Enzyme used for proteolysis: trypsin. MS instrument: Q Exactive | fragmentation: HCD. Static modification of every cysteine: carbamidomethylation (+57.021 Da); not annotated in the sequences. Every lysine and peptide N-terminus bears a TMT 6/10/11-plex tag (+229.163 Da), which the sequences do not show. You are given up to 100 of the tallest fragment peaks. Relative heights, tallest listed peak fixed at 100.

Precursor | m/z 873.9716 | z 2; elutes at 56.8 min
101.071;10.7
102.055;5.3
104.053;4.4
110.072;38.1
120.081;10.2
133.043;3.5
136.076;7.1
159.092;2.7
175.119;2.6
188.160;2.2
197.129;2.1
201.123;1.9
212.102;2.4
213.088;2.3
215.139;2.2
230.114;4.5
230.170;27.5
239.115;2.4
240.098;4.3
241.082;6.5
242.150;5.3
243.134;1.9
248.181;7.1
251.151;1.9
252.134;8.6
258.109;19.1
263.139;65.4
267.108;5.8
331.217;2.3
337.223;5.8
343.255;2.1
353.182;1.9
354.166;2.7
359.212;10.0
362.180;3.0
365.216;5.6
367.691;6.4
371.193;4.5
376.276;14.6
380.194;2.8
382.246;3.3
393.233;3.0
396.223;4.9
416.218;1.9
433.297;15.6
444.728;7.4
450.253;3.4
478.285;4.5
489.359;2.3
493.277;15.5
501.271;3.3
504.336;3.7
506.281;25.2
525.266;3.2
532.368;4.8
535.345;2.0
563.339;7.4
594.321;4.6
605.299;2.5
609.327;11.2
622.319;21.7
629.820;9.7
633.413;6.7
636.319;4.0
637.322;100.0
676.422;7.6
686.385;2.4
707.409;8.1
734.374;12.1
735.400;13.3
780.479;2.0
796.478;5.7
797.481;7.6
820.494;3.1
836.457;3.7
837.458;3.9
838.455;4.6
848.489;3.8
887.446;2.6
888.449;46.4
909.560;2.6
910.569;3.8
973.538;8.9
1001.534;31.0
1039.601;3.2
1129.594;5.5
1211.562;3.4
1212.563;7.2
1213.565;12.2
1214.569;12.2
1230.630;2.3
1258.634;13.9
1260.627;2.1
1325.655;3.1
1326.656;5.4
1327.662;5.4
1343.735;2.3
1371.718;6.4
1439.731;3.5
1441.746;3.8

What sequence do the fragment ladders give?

Charge 2+ and m/z 873.9716 put the neutral mass of the precursor at 1745.929 Da.

With a proton (1.007) as the starting point, the b ladder from the N-terminus reads:
b1 359.212: +358.205 = E with the terminal +229.16
b2 506.281: +147.069 = F
b3 637.322: +131.041 = M
b4 734.374: +97.052 = P
b6 888.449: +154.075 = a gap consistent with G + P
b7 1001.534: +113.085 = L/I
b8 1129.594: +128.060 = Q
b9 1258.634: +129.040 = E
b10 1371.718: +113.084 = L/I
Delta (MH+ - H2O - last b): 357.21 = a gap, not read here

The steps fix EFMP<gap 154.075>LQEL<gap 357.21>, where a mass stands for residues that they leave open. Each L may be isoleucine.

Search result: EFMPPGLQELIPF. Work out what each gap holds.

Gap 154.075 -> PG (154.074)
Gap 357.21 -> IPF (357.205)
Its calculated mass is 1745.927 Da, and the precursor gives 1745.929.

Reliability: 0.99
Peak assignments:
101.071 imm. Q
102.055 imm. E
104.053 imm. M
120.081 imm. F
215.139 int EL-28
230.114 int QE-28
230.170 cleaved tag
240.098 int QE-18
242.150 int LQ
243.134 int EL
252.134 int PPG
258.109 int QE
263.139 y2
331.217 a1
353.182 int LQE-18
359.212 b1
365.216 int PPGL
371.193 int LQE
396.223 int PGLQ
478.285 a2
493.277 int PPGLQ
506.281 b2
525.266 int PGLQE
609.327 a3
622.319 int PPGLQE
637.322 b3
734.374 b4
888.449 b6
973.538 a7
1001.534 b7
1129.594 b8
1258.634 b9
1371.718 b10